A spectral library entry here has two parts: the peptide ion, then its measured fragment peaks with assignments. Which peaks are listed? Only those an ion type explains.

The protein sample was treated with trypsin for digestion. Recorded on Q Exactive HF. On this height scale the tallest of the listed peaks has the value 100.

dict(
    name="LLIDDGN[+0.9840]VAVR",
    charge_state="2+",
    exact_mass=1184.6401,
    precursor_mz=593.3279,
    mz=[846.393,199.180,227.175,959.481,731.364,616.340,175.118,201.123,444.290,480.240,345.223,229.117,272.122],
    ab=[100,94,79,64,23,22,20,10,10,9,5,5,2],
    ann=["y8","a2","b2","y9","y7","y6","y1","internal-ID-CO","y4","y9^2+","y3","internal-ID","internal-GN[+0.9840]V"]
)
How sure: 90%